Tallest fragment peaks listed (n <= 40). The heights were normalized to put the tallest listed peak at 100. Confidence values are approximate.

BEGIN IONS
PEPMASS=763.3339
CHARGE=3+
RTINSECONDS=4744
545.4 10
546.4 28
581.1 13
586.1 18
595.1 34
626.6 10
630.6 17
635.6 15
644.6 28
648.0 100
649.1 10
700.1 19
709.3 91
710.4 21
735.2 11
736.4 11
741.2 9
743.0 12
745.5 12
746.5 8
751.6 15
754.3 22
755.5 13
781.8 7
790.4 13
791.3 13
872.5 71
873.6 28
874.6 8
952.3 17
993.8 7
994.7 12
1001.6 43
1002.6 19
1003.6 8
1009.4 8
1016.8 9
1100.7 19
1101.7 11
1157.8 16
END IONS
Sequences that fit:
* [Formyl]-TKEEYGHSEVVEYYC[Carbamidomethyl]NPR [moderate, 80%]
* something else [very low, 20%]
Observed mass: 2286.980 Da
Marked peaks: b(9)^2+ = 545.4, y(4) = 546.4, b(10)^2+ = 595.1, b(11)-H2O^2+ = 635.6, b(11)^2+ = 644.6, b(12)^2+ or y(5) = 709.3, b(13)-H2O^2+ = 781.8, b(13)^2+ = 790.4, y(6) = 872.5, b(15)^2+ = 952.3, y(7) = 1001.6, y(7) isotope = 1002.6, y(8) = 1100.7, y(8) isotope = 1101.7

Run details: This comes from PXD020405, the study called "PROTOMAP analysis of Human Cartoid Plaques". The sample was taken from Homo sapiens. The sample: material: carotid atherosclerotic plaque tissue; clinical group: carotid atherosclerosis; method: SDS-PAGE in-gel tryptic digest, label-free LC-MS/MS; fraction: gel band 3. enzyme=trypsin. How were the ions fragmented? By CID. Fragment tolerance: 0.5 m/z.